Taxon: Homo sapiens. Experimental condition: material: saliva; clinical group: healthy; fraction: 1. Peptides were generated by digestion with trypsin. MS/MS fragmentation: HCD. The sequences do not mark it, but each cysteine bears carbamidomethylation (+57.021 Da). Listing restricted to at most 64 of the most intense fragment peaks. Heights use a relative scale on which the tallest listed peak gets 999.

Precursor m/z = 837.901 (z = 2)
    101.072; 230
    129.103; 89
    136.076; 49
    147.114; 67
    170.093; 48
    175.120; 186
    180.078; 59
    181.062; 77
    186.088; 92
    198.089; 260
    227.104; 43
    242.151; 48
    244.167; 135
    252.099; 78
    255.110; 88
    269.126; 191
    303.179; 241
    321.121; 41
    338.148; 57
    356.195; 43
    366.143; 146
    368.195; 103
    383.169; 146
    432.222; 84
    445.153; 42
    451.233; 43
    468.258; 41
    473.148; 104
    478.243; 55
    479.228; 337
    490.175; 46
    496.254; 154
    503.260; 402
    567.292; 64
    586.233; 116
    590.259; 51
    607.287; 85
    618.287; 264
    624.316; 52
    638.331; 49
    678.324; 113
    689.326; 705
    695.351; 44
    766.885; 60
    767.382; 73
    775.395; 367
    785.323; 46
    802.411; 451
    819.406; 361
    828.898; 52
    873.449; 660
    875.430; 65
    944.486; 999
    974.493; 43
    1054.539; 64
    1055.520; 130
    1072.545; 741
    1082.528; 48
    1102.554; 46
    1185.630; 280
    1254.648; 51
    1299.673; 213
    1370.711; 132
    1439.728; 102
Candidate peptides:
1. (+43.01)-QCASLQAAIADAEQR (high, 99%)
Modifications: carbamylation on the N-terminus; Formula: C66H111N23O26S; Backbone bonds with an ion: 11 of 14; Stretches of unproven order: Q1-S4
Matched peaks: 944.486 [y9] | 1072.545 [y10] | 689.326 [y6] | 873.449 [y8] | 802.411 [y7] | 503.260 [y4] | 1185.630 [y11] | 618.287 [y5] | 303.179 [y2] | 101.072 [imm Q] | 175.120 [y1] | 1055.520 [y10-NH3] | 586.233 [b5-NH3] | 473.148 [b4-NH3] | 432.222 [y3] | 1054.539 [y10-H2O] | 828.898 [parent-H2O^2] | 1254.648 [y12-H2O] | 242.151 [internal-LQ] | 785.323 [b7-NH3] | 490.175 [b4]